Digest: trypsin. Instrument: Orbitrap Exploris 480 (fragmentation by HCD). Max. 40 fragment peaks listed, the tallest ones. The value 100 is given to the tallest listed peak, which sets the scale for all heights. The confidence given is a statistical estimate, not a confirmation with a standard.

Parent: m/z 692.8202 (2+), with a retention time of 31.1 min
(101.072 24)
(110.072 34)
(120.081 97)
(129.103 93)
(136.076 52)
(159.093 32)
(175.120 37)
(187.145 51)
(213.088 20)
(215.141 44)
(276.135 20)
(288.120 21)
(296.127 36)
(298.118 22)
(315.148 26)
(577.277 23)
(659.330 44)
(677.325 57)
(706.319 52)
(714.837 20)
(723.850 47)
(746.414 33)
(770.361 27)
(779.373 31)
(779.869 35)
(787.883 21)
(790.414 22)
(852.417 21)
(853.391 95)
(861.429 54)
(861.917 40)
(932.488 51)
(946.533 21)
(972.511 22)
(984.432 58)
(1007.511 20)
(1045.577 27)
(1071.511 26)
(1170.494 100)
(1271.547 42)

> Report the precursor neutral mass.
1383.626 Da, found by subtracting 1.00728 from the m/z and multiplying the difference by 2.

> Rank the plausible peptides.
ITGEMFEEMAAR, 0.99

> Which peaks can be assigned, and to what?
120.081 [imm. F] | 175.120 [y1+] | 187.145 [a2+] | 215.141 [b2+] | 288.120 [int TGE] | 577.277 [y5+] | 706.319 [y6+] | 853.391 [y7+] | 984.432 [y8+] | 1170.494 [y10+] | 1271.547 [y11+]

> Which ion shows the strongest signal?
The m/z 1170.494 peak is y10+, meaning the last 10 residues (GEMFEEMAAR), charge 1+.